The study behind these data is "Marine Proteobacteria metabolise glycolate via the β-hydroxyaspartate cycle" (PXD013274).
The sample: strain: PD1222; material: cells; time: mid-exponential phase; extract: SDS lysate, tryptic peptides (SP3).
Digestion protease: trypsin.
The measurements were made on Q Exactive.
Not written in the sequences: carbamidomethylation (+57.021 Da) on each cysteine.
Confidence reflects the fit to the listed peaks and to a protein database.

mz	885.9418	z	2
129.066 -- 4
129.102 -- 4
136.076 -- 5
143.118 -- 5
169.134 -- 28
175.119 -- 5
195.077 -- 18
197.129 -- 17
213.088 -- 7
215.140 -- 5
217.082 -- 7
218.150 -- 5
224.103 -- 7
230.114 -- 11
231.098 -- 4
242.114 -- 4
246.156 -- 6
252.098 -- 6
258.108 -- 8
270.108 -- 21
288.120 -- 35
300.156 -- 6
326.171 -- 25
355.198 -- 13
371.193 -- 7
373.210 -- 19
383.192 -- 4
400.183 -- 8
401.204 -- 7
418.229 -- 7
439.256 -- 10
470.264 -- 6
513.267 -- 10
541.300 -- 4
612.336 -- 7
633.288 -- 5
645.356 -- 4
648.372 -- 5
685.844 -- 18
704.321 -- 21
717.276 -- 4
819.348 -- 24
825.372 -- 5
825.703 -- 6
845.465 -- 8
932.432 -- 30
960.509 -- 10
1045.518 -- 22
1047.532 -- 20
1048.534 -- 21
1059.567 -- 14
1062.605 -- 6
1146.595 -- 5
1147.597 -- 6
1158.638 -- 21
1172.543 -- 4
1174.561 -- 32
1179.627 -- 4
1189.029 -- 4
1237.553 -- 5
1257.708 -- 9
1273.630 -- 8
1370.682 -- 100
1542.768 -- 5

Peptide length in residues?
Residue count: 16.

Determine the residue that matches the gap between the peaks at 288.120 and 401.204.
Gap of 113.084 observed, consistent with residue mass 113.084 for leucine or isoleucine (L/I).

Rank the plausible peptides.
ETGLPVEIIDAEEEAR - 99%

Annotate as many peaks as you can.
169.134  internal-PV-CO
175.119  y1
197.129  internal-PV
213.088  b2-H2O
231.098  b2
246.156  y2
270.108  b3-H2O
288.120  b3
300.156  internal-IDA
326.171  internal-PVE
373.210  a4
383.192  b4-H2O
401.204  b4
439.256  internal-LPVE
633.288  y5
685.844  y12++
704.321  y6
819.348  y7
932.432  y8
1045.518  y9
1174.561  y10
1273.630  y11
1370.682  y12

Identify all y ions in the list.
y1, y2, y5, y6, y7, y8, y9, y10, y11 and y12.

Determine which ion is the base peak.
The signal at m/z 1370.682 corresponds to y12, namely the last 12 residues (PVEIIDAEEEAR), charge 1+.